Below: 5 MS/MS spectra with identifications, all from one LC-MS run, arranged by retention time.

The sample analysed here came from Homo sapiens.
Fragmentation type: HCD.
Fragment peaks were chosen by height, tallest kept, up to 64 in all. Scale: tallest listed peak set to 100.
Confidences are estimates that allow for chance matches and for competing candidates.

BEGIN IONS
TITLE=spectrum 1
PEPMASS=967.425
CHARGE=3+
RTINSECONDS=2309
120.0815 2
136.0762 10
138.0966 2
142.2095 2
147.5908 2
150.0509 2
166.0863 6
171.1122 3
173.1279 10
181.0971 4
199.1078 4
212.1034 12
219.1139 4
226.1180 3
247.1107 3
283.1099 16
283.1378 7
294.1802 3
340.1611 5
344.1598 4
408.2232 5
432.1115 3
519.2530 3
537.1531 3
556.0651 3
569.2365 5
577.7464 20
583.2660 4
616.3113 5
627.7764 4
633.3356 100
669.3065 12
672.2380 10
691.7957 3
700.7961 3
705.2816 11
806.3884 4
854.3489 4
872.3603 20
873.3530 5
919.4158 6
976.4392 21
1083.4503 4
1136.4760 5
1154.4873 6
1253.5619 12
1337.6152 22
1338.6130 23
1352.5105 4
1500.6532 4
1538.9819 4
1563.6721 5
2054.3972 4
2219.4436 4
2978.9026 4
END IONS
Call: SLGMGHSSDPNAVM(ox)YPTYGNGDPQNFK, strong
PTMs: oxidation on M14 | Theoretical neutral mass: 2899.2541 Da | Protein match: Matrilysin (MMP7, P09237)
Interpreted peaks: 120.0815: Imm-F, 136.0762: Imm-Y, 171.1122: int. LG, 173.1279: a2, 181.0971: int. PT-H2O, 199.1078: int. PT, 212.1034: int. PN, 219.1139: int. VM(ox)-CO, 226.1180: int. PQ, 247.1107: int. VM(ox), 283.1378: int. PNA, 294.1802: y2, 340.1611: int. PQN, 408.2232: y3, 519.2530: y4-NH3, 569.2365: b12-NH3++, 577.7464: b12++, 583.2660: b6, 616.3113: y5-NH3, 633.3356: y5, 669.3065: y12++, 691.7957: b14-H2O++, 700.7961: b14++, 854.3489: b9-H2O, 872.3603: b9, 919.4158: y8, 976.4392: y9, 1083.4503: b11, 1136.4760: b12-H2O, 1154.4873: b12, 1253.5619: b13, 1337.6152: y12, 1338.6130: y12 isotope, 1500.6532: y13, 1563.6721: b15

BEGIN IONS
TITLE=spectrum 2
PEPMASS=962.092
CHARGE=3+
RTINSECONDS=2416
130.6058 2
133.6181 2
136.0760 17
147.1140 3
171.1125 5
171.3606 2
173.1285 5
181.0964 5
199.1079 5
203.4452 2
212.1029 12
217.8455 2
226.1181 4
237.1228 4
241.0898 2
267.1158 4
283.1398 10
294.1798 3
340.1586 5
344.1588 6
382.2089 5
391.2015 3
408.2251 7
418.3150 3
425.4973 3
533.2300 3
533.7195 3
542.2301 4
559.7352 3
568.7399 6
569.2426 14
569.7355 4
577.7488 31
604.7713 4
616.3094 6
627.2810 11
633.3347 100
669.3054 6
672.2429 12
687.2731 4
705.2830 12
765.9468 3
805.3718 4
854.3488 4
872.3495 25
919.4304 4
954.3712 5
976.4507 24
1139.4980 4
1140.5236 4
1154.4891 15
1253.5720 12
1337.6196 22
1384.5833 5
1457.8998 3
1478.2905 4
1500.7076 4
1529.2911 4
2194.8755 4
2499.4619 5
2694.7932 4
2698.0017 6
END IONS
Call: SLGMGHSSDPNAVMYPTYGNGDPQNFK, very strong
PTMs: none | Theoretical neutral mass: 2883.2592 Da | Protein match: Matrilysin (MMP7, P09237)
Interpreted peaks: 136.0760: Imm-Y, 147.1140: y1, 171.1125: int. LG, 173.1285: a2, 181.0964: int. PT-H2O, 199.1079: int. PT, 212.1029: int. PN, 226.1181: int. PQ, 283.1398: int. PNA, 294.1798: y2, 340.1586: int. PQN, 382.2089: int. PNAV, 391.2015: y3-NH3, 408.2251: y3, 533.2300: b11-H2O++, 533.7195: b11-NH3++, 542.2301: b11++, 568.7399: b12-H2O++, 569.2426: b12-NH3++, 577.7488: b12++, 616.3094: y5-NH3, 627.2810: b13++, 633.3347: y5, 669.3054: y12++, 805.3718: y7, 854.3488: b9-H2O, 872.3495: b9, 919.4304: y8, 976.4507: y9, 1139.4980: y10, 1154.4891: b12, 1253.5720: b13, 1337.6196: y12, 1384.5833: b14

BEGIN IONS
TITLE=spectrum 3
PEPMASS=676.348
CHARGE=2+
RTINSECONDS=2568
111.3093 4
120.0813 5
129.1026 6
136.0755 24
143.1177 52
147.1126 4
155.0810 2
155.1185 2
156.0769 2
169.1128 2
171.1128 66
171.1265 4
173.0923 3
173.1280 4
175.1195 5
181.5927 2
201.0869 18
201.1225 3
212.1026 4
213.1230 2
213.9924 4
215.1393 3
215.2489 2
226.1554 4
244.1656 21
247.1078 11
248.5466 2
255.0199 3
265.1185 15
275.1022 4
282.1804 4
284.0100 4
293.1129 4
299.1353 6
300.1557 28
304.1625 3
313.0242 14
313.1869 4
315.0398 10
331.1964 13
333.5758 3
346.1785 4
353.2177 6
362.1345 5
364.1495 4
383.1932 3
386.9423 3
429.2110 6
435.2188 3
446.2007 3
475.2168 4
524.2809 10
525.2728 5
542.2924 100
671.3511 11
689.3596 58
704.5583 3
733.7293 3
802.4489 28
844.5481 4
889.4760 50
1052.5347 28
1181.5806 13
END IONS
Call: VAEYSLFPNSPK, very strong
PTMs: none | Theoretical neutral mass: 1350.6820 Da | Protein match: Matrilysin (MMP7, P09237)
Interpreted peaks: 120.0813: Imm-F, 129.1026: y1-H2O, 136.0755: Imm-Y, 143.1177: a2, 147.1126: y1, 171.1128: b2, 173.0923: int. AE-CO, 173.1280: int. SL-CO, 201.0869: int. AE, 201.1225: int. SL, 212.1026: int. PN, 226.1554: y2-H2O, 244.1656: y2, 265.1185: int. EY-CO, 275.1022: int. EY-H2O, 293.1129: int. EY, 299.1353: int. PNS, 300.1557: b3, 313.1869: y3-H2O, 331.1964: y3, 364.1495: int. AEY, 446.2007: int. FPNS, 524.2809: y5-H2O, 542.2924: y5, 671.3511: y6-H2O, 689.3596: y6, 802.4489: y7, 889.4760: y8, 1052.5347: y9, 1181.5806: y10

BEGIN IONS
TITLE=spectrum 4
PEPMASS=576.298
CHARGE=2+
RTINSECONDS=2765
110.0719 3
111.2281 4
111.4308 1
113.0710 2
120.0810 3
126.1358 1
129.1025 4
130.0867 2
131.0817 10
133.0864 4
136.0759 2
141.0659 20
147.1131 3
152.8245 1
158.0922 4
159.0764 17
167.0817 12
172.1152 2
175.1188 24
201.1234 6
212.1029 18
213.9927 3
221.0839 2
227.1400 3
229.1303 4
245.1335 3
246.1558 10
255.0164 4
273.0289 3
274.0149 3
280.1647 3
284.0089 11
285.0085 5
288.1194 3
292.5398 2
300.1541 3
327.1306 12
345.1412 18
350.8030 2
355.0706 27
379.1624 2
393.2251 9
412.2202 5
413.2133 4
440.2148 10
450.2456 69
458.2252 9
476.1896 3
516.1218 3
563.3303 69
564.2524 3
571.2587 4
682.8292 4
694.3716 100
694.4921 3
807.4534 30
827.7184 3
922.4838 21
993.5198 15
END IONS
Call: GTADIMIGFAR, very strong
PTMs: none | Theoretical neutral mass: 1150.5805 Da | Protein match: Matrilysin (MMP7, P09237)
Interpreted peaks: 120.0810: Imm-F, 131.0817: a2, 141.0659: b2-H2O, 158.0922: y1-NH3, 159.0764: b2, 175.1188: y1, 212.1029: b3-H2O, 229.1303: y2-NH3, 245.1335: int. IM, 246.1558: y2, 288.1194: int. TAD, 300.1541: int. ADI, 327.1306: b4-H2O, 345.1412: b4, 393.2251: y3, 440.2148: b5-H2O, 450.2456: y4, 458.2252: b5, 563.3303: y5, 571.2587: b6-H2O, 694.3716: y6, 807.4534: y7, 922.4838: y8, 993.5198: y9

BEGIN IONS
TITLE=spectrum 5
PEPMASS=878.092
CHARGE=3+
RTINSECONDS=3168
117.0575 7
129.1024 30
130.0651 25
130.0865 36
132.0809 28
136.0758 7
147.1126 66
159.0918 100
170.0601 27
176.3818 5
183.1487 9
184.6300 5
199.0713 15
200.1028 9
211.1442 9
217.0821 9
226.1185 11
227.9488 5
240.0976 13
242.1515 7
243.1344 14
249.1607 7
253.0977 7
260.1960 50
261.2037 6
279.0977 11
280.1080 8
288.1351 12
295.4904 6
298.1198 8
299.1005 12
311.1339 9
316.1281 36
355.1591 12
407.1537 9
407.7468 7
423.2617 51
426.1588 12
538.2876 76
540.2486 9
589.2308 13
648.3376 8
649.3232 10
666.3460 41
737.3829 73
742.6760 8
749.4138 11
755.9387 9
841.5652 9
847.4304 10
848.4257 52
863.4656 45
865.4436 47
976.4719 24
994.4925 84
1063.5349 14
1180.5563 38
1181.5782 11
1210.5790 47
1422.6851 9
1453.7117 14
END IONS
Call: LPLPQEAGGMSELQ(deam)WEQAQDYLK, strong
PTMs: deamidation on Q14 | Theoretical neutral mass: 2631.2527 Da | Protein match: Matrilysin (MMP7, P09237)
Interpreted peaks: 129.1024: y1-H2O, 130.0865: y1-NH3, 136.0758: Imm-Y, 147.1126: y1, 159.0918: Imm-W, 183.1487: a2, 199.0713: int. SE-H2O, 200.1028: int. QA, 211.1442: b2, 217.0821: int. SE, 226.1185: int. PQ, 243.1344: int. EL, 260.1960: y2, 279.0977: int. DY, 288.1351: int. Q(deam)W-CO, 316.1281: int. Q(deam)W, 355.1591: int. PQE, 407.1537: int. QDY, 423.2617: y3, 538.2876: y4, 648.3376: y5-H2O, 649.3232: y5-NH3, 666.3460: y5, 737.3829: y6, 749.4138: b7, 847.4304: y7-H2O, 848.4257: y7-NH3, 863.4656: b9, 865.4436: y7, 976.4719: y8-H2O, 994.4925: b10, 1063.5349: b11-H2O, 1180.5563: y9, 1210.5790: b12, 1422.6851: y11